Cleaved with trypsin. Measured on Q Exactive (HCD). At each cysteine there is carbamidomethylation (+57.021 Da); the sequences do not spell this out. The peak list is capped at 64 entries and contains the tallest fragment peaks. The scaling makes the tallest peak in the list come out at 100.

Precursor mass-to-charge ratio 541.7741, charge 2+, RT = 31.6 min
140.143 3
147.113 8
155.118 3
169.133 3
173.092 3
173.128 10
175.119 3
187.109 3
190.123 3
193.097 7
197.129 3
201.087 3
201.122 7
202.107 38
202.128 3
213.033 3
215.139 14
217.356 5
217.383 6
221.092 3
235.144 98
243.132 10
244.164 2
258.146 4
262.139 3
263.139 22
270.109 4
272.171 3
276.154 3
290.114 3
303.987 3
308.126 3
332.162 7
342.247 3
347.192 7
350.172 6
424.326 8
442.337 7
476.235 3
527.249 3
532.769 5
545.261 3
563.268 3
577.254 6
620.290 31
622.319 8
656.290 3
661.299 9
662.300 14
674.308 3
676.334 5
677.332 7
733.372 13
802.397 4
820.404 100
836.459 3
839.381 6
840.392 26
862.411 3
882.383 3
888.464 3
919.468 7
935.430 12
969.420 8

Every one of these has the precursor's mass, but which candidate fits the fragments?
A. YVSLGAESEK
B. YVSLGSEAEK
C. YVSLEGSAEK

The answer is B. The b and y ions that match come to 9 for A, 11 for B and 9 for C.

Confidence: almost certain
Explained peaks:
- y1, 147.113
- EA-CO internal, 173.092
- SL-CO internal, 173.128
- VS internal, 187.109
- EA internal, 201.087
- SL internal, 201.122
- a2, 235.144
- y2-H2O, 258.146
- b2, 263.139
- y2, 276.154
- b3-H2O, 332.162
- y3, 347.192
- b3, 350.172
- y4, 476.235
- precursor-H2O^2+, 532.769
- y5-H2O, 545.261
- y5, 563.268
- y6, 620.290
- y7, 733.372
- y8-H2O, 802.397
- y8, 820.404
- y9, 919.468